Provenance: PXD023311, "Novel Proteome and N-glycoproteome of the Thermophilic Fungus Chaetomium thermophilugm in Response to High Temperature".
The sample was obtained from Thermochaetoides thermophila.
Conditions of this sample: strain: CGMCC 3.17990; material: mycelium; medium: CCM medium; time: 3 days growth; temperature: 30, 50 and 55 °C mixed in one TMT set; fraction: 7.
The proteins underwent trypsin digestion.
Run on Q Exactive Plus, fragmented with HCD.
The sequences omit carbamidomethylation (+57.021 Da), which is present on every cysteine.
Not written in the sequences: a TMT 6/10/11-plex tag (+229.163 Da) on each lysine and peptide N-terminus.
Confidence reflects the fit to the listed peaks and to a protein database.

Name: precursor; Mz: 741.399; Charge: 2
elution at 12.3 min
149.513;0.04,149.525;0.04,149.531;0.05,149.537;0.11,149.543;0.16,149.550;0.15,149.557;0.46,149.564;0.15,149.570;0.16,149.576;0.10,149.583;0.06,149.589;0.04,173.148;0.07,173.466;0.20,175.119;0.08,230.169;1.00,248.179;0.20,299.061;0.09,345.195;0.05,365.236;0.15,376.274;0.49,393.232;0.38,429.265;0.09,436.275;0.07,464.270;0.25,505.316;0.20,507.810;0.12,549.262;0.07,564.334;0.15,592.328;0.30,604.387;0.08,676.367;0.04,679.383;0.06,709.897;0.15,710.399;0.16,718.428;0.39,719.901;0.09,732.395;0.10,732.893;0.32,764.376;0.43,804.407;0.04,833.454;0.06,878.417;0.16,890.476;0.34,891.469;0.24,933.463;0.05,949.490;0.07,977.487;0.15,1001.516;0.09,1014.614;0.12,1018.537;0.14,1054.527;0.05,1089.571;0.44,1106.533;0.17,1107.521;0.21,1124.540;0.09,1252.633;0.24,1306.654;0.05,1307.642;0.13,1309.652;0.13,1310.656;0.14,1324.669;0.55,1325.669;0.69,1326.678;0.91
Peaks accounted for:
  376.274 y1
  505.316 y2
  604.387 y3
  718.428 y4
  833.454 y5
  890.476 y6
  1018.537 y7
  1089.571 y8
  393.232 b1
  464.270 b2
  592.328 b3
  764.376 b5
  878.417 b6
  977.487 b7
  1106.533 b8
  1001.516 y7-NH3
  365.236 a1
  436.275 a2
  564.334 a3
  949.490 a7
  732.395 p-H2O++
  732.893 p-NH3++
  230.169 cleaved tag
Best candidate: YAQGDNVEK
Estimated confidence: 99%
Modified residues: only the fixed ones | Elemental formula: C59[13C]8H106N14[15N]2O21 | Monoisotopic mass: 1480.7928 Da | Protein match: RNA cytidine acetyltransferase (NAT10, G0S273) | Organism: Chaetomium thermophilum | Measured neutral mass: 1480.783 Da